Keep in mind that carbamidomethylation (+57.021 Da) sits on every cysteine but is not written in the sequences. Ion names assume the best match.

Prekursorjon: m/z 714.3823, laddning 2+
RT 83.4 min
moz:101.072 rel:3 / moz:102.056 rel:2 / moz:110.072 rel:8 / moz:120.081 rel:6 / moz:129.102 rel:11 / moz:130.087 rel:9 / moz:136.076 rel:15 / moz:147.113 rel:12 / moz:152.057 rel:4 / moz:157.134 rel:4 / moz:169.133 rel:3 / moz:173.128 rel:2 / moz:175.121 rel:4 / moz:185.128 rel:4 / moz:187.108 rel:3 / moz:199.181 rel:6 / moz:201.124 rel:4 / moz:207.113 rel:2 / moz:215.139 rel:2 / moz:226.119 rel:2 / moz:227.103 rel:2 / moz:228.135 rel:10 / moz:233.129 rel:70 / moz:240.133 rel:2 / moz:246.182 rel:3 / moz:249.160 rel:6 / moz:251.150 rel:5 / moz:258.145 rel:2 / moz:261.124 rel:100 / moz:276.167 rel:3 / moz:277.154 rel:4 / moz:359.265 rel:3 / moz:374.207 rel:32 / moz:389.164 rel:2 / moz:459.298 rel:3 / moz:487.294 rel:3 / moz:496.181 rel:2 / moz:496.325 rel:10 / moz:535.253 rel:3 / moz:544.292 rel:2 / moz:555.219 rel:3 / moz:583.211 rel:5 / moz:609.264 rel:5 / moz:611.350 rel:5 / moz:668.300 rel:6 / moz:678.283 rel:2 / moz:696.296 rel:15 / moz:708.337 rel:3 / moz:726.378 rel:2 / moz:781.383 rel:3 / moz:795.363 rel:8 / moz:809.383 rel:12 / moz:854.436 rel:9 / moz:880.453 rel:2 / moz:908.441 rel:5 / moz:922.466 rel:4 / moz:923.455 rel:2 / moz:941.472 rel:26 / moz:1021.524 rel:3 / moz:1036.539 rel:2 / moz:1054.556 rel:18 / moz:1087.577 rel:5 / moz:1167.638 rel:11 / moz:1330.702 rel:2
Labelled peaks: y1 +K at 147.11, y2 +V at 246.18, y3 +L at 359.27, y4 +H at 496.33, y5 +D at 611.35, y6 +D at 726.38, y8 +GA at 854.44, y9 +S at 941.47, y10 +I at 1054.56, y11 +I at 1167.64, y12 +Y at 1330.70, b2 +PY at 261.12, b3 +I at 374.21, b4 +I at 487.29, b10++ at 535.25, y1-H2O at 129.10, y1-NH3 at 130.09, y9-H2O at 923.46, y10-H2O at 1036.54, a2 at 233.13, a4 at 459.30, internal-IS-CO at 173.13, internal-IS at 201.12, internal-ISG-H2O at 240.13, internal-YI-CO at 249.16, internal-HL at 251.15, internal-ISG at 258.15, internal-YI at 277.15, immonium H at 110.07, immonium Y at 136.08
Putative IDs:
  PYIISGADDHLVK (0.99)
Formula: C65H102N16O20; Calculated monoisotopic mass: 1426.7456 Da; Precursor mass error: +3.1 ppm; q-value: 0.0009; Source protein: Probable coatomer subunit beta' (copb-2, Q20168); Species: Caenorhabditis elegans; Observed mass: 1426.750 Da; Order not shown by the fragments: G6-A7

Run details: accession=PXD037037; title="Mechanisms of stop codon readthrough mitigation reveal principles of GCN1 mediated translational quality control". The study covers Caenorhabditis elegans and Homo sapiens. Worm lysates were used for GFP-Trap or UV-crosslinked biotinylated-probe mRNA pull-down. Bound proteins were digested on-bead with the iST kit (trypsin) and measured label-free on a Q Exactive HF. The digestion used trypsin. The measurements used Q Exactive HF as the mass spectrometer and HCD for fragmentation.